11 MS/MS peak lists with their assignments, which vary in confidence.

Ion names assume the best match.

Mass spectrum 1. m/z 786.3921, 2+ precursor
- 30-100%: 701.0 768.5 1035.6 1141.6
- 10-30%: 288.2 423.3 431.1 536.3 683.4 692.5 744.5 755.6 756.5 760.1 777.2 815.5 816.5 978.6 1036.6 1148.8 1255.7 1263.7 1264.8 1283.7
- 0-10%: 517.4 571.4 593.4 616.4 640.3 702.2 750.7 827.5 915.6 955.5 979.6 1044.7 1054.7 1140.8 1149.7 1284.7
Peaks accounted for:
ion	m/z
y2	288.2
b4	423.3
y4	517.4
b5	536.3
b6	593.4
y5	616.4
y12^2	701.0
y6	744.5
y13^2	750.7
b7	756.5
p-H2O^2	777.2
y7	815.5
b8	827.5
b9	955.5
y8	978.6
y8 M+1	979.6
y9	1035.6
b10	1054.7
a11	1140.8
y10	1148.8
y10 M+1	1149.7
a12	1255.7
y11	1263.7
y11 M+1	1264.8
b12	1283.7
b12 M+1	1284.7
Peptide call: AVHDLGYAQVNDIR as its M+1 isotope - probable

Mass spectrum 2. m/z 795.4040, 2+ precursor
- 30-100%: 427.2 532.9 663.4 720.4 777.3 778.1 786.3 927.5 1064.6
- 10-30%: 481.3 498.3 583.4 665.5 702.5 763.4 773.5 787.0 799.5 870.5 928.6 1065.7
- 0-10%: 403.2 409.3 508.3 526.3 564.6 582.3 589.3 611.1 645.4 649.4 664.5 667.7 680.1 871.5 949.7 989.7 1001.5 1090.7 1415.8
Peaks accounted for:
ion	m/z
y3	403.2
b5-H2O	409.3
b5	427.2
a6	498.3
b6-H2O	508.3
b6	526.3
y10^2	532.9
y11^2	582.3
y5	589.3
y12^2	611.1
b7-H2O	645.4
b7	663.4
b7 M+1	664.5
y6	702.5
b8	720.4
a9	763.4
b9-H2O	773.5
p-H2O^2	786.3
y7	799.5
y8	870.5
y9	927.5
y9 M+1	928.6
b11	1001.5
y10	1064.6
y10 M+1	1065.7
b15	1415.8
Peptide call: (+26)-AGTNGVHGAPLGEVER - probable

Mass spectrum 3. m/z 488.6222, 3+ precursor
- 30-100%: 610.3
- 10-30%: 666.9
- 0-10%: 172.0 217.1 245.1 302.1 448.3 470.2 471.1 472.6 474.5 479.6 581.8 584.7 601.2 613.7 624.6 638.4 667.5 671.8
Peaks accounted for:
ion	m/z
a2	217.1
b2	245.1
y11^2	581.8
y12^2	610.3
y13^2	666.9
Peptide call: MLGPTGIGVLFGK(+8)R(+10) - probable

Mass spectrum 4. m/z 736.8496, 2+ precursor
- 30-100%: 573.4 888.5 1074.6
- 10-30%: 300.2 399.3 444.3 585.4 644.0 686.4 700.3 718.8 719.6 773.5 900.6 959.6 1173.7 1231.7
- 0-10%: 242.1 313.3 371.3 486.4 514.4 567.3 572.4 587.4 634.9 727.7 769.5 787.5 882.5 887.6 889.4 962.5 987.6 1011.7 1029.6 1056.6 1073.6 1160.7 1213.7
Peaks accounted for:
ion	m/z
b3	300.2
y3	313.3
a4	371.3
b4	399.3
y4	444.3
a5	486.4
b5	514.4
b6-H2O	567.3
y5	573.4
b6	585.4
y11^2	587.4
y12^2	644.0
y6	686.4
b7	700.3
p-H2O^2	727.7
b8-H2O	769.5
y7	773.5
b8	787.5
b9-H2O	882.5
y8	888.5
y8 M+1	889.4
b9	900.6
y9	959.6
b10-H2O	1011.7
b10	1029.6
y10-H2O	1056.6
y10	1074.6
b11	1160.7
y11	1173.7
b12-H2O	1213.7
b12	1231.7
Peptide call: GELVDADSIEMAGR(+10) - confident

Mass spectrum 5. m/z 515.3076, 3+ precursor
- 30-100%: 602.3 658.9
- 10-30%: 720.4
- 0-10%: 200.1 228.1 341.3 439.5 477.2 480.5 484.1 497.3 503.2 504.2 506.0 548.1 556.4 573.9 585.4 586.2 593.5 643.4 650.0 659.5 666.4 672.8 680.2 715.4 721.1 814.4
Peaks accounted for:
ion	m/z
a2	200.1
b2	228.1
b3	341.3
y10^2	573.9
y11^2	602.3
y12-H2O^2	650.0
y12^2	658.9
Peptide call: NLLGTYLHGPILPK(+8) - probable

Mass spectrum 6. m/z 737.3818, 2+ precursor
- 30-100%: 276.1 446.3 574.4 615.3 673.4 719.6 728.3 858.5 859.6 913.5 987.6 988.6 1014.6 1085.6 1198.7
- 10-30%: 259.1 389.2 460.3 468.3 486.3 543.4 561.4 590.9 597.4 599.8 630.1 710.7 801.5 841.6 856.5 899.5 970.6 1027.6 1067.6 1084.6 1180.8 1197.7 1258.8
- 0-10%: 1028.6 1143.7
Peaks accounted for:
ion	m/z
y2-NH3	259.1
y2	276.1
y3	389.2
y4	446.3
b5-H2O	468.3
b5	486.3
y5	574.4
b6-H2O	597.4
b6	615.3
y12^2	630.1
y6	673.4
p-H2O^2	728.3
y7	801.5
y8-NH3	841.6
y8	858.5
y8 M+1	859.6
b9	899.5
y9	987.6
y9 M+1	988.6
b10	1027.6
b10 M+1	1028.6
b11	1084.6
y11	1143.7
b12	1197.7
y12	1258.8
Peptide call: TLDGVEGQVQGITR as its M+1 isotope - likely; alternatively TLDGVEGQ(deam)VQGITR - unlikely

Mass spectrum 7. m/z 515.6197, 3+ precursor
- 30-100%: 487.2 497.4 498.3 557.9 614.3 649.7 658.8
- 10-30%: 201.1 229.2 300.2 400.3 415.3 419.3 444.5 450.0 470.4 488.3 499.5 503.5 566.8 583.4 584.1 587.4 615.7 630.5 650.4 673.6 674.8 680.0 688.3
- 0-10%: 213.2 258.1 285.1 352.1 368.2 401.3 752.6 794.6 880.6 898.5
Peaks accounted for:
ion	m/z
a2 or y3^2	201.1
b2	229.2
b3	300.2
y8^2	450.0
y10-H2O^2	557.9
y10^2	566.8
y5	587.4
y12^2	658.8
y6	688.3
y8-H2O	880.6
y8	898.5
Peptide call: DIAIYAPLTGEFVK(+8) - confident

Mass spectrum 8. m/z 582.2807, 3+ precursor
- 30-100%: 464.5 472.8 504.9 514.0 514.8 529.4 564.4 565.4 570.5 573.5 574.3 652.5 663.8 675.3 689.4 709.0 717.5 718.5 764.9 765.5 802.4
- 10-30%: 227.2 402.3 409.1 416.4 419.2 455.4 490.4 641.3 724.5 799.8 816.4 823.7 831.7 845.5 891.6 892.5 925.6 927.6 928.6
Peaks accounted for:
ion	m/z
y3-NH3	402.3
y3	419.2
y4	490.4
b11^2	564.4
b6	570.5
b7	641.3
b13^2	663.8
y6	675.3
Peptide call: AQGEIAANWEGQAFSR(+10) - likely

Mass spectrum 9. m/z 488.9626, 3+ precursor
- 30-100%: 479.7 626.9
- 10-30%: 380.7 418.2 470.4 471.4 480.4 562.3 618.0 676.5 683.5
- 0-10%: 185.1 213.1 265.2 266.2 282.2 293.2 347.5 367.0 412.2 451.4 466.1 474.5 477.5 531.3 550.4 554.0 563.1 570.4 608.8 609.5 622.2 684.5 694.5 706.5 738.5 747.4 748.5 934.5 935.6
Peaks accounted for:
ion	m/z
b2	213.1
y2-NH3	265.2
y4^2	266.2
y2	282.2
y6^2	380.7
y3	418.2
y11^3	451.4
y4	531.3
y9^2	562.3
y10-H2O^2	618.0
y10^2	626.9
y11^2	676.5
b8	934.5
b8 M+1	935.6
Peptide call: LVENIK(+8)NDLK(+8)PR(+10) - likely; alternatively LVENIK(+8)NDIK(+8)PR(+10) - unlikely
Leucine and isoleucine cannot be told apart here.

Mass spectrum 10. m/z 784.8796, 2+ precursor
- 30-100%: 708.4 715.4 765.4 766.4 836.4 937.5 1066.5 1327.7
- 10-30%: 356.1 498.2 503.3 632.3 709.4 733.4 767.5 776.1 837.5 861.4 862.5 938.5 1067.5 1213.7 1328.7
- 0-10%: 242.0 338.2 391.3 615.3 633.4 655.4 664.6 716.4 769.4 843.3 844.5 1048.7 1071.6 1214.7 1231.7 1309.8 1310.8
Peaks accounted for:
ion	m/z
b2	242.0
y2 or b3-H2O	338.2
b3	356.1
y3	498.2
b4	503.3
b5-NH3	615.3
b5	632.3
b5 M+1	633.4
y11-H2O^2	655.4
y11^2	664.6
y5	708.4
y5 M+1	709.4
b6-H2O	715.4
b6	733.4
y6	765.4
y6 M+1	766.4
p-H2O^2	776.1
y7	836.4
y7 M+1	837.5
b8-NH3	844.5
b8	861.4
b8 M+1	862.5
y8	937.5
y8 M+1	938.5
y9-H2O	1048.7
y9	1066.5
y9 M+1	1067.5
b10	1071.6
y10	1213.7
b11	1231.7
y11	1327.7
y11 M+1	1328.7
Peptide call: (cam)-IANFETAGPLC(cam)YR - likely

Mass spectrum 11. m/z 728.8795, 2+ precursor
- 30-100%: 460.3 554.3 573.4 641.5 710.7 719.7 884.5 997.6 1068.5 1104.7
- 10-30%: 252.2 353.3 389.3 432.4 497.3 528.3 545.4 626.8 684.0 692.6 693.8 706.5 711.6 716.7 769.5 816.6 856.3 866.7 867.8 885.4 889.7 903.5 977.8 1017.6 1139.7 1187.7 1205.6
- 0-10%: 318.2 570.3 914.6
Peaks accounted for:
ion	m/z
y2	252.2
b3	318.2
y3	353.3
b4	389.3
a5	432.4
b5	460.3
y5	497.3
a6	545.4
y6	554.3
y12^2	570.3
b6	573.4
y13^2	626.8
y7	641.5
p-H2O^2	719.7
y8	769.5
b8	816.6
y9	884.5
y9 M+1	885.4
b9	903.5
y10	997.6
b11	1017.6
y11	1068.5
b12	1104.7
y12	1139.7
b13-H2O	1187.7
b13	1205.6
Peptide call: GFIAALDQSGGSTPK(+8) - confident

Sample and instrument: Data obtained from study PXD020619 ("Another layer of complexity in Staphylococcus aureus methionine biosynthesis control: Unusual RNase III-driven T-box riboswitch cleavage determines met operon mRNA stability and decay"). Origin (species): Staphylococcus aureus subsp. aureus str. Newman. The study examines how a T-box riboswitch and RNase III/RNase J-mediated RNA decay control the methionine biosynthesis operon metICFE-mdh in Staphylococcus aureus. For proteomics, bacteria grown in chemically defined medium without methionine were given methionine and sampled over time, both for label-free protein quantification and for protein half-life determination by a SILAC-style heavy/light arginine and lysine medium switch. The digestion used trypsin. Fragment tolerance: 0.5 m/z.